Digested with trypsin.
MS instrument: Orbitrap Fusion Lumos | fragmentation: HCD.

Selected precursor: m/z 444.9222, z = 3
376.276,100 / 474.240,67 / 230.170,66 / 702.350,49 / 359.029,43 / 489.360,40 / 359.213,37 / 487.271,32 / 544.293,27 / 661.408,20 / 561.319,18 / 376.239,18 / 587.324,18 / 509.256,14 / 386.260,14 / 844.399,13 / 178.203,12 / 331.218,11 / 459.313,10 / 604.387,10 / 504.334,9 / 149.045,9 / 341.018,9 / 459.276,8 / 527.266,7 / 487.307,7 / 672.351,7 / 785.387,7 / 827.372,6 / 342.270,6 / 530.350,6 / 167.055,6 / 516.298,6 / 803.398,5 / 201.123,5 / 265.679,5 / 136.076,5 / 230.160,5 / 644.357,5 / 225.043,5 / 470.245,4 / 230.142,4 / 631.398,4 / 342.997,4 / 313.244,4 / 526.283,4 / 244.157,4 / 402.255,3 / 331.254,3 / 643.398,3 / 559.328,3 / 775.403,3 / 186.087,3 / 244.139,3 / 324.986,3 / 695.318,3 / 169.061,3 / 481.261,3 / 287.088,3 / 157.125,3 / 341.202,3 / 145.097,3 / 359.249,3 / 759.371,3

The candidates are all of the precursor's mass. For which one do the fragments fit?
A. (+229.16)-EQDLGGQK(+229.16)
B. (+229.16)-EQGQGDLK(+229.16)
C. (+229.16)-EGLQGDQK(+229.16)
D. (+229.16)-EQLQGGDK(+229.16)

Answer: B

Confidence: 0.99
Peak annotations: 186.087 [int QG], 230.170 [whole tag], 331.218 [a1], 359.213 [b1], 359.249 [y1-NH3], 376.276 [y1], 459.276 [a2], 470.245 [b2-NH3], 487.271 [b2], 489.360 [y2], 516.298 [a3], 526.283 [b3-H2O], 527.266 [b3-NH3], 544.293 [b3], 604.387 [y3], 643.398 [y4-H2O], 644.357 [a4], 661.408 [y4], 672.351 [b4], 827.372 [b6-NH3], 844.399 [b6]